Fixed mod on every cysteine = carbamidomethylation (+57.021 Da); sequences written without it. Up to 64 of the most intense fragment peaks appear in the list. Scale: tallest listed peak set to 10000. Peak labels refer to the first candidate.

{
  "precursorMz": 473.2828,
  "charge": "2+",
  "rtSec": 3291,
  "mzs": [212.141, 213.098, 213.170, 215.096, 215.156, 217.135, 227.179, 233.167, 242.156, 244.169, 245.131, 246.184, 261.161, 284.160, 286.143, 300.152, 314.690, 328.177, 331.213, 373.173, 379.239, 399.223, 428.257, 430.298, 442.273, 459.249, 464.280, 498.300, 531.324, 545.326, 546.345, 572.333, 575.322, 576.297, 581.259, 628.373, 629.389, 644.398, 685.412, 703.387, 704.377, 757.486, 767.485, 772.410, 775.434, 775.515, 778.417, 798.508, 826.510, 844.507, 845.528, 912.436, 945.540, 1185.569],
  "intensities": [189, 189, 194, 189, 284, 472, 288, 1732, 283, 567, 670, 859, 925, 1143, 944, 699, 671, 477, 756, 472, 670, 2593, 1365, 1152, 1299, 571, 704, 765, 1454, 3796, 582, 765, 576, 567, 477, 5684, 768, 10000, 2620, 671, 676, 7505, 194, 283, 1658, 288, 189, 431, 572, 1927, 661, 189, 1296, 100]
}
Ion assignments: y6 = 644.398, y7 = 757.486, y5 = 545.326, int. IVDA = 399.223, y8 = 844.507, y4 = 430.298, b3-H2O = 284.160, y2 = 246.184, prec-H2O++ = 464.280, int. DAL = 300.152, y7++ = 379.239, y8-H2O = 826.510
Peptide: TSIVDALVK, 99%
PTMs: none
Calculated monoisotopic mass: 944.5542 Da
Cleavages seen: 6 of 8
Neutral mass: 944.551 Da
Order taken from the database: A6-L7, V8-K9

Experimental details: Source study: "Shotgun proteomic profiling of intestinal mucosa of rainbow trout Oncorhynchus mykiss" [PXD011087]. The analysed material came from Oncorhynchus mykiss. Peptides were produced with trypsin as the protease. The experiment used TripleTOF 5600 as its mass spectrometer.